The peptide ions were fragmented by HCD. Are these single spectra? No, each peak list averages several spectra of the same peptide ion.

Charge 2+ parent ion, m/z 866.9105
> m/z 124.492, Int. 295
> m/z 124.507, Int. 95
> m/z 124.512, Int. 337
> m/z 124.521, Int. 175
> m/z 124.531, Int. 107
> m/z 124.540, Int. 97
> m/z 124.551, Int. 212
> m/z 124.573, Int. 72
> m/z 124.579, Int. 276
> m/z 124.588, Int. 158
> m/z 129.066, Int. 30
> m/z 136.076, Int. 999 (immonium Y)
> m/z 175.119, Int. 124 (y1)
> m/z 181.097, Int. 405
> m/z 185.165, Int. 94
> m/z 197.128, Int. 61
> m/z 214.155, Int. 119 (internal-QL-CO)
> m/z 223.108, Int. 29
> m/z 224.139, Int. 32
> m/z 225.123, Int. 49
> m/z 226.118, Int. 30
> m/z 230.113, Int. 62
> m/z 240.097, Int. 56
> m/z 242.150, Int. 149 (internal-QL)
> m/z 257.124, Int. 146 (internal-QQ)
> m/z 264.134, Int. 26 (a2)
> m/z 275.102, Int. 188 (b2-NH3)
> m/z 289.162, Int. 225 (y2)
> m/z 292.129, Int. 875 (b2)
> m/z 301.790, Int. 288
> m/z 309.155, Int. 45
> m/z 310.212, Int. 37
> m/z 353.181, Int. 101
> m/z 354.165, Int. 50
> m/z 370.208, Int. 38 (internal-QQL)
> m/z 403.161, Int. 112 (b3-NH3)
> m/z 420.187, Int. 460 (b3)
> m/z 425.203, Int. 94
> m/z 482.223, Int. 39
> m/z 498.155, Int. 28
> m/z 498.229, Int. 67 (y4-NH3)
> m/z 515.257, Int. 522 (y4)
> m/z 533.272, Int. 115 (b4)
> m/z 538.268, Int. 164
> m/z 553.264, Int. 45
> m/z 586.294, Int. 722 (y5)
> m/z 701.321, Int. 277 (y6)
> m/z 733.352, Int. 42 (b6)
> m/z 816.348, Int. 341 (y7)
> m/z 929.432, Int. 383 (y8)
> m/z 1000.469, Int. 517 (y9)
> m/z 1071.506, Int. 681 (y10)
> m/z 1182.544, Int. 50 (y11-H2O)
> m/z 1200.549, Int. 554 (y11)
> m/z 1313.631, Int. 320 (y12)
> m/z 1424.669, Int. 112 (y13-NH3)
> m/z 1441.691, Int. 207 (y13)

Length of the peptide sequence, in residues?
Residues: 15.

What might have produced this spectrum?
YQQLEAALDDAPENR (prob. 0.99)